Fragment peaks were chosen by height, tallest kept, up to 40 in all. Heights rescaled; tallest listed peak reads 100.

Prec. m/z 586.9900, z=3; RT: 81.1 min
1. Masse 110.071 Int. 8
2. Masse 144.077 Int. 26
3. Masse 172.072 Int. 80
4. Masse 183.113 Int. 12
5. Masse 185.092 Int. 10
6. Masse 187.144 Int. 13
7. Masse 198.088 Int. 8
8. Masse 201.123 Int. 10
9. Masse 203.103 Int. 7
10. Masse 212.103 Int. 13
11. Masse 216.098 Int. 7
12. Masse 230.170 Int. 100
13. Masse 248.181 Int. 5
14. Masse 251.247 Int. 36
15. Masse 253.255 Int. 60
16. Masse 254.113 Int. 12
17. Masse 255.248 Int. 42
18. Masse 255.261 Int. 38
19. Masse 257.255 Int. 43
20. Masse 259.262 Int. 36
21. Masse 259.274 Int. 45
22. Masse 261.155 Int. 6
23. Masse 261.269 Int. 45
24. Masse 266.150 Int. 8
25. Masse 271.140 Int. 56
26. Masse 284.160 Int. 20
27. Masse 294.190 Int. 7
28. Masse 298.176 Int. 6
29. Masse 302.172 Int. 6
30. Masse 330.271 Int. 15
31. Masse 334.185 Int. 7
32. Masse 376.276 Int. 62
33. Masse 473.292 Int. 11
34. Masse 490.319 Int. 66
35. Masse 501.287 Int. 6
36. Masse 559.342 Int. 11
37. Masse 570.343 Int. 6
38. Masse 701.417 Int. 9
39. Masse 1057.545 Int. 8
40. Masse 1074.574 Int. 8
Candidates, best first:
#1 NGVVTTISANTNPNK[TMT6plex], 99%
Modified residues: a TMT 6/10/11-plex tag on K15
Formula: C71[13C]4H128N21[15N]O26
Error: +0.4 ppm
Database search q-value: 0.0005
Protein match: Hemicentin (MGAL_10B047027, A0A8B6FU41)
Position in protein: 1382-1396
Protein's organism: Mytilus galloprovincialis
Residues whose order the peaks leave open: N1-G2, V4-I7, S8-T11
Interpreted peaks:
a2	144.077
b2	172.072
cleaved tag	230.170
b3-NH3	254.113
b3	271.140
internal-VTT-H2O	284.160
y3(2+)	294.190
internal-VTT	302.172
y1	376.276
y2-NH3	473.292
y2	490.319
y3-NH3	570.343
y4	701.417
y8-NH3	1057.545
y8	1074.574

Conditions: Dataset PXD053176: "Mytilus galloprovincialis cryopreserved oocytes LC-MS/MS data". This one is from Mytilus galloprovincialis. Proteins were proteolysed with trypsin. The instrument in this experiment was LTQ Orbitrap Elite.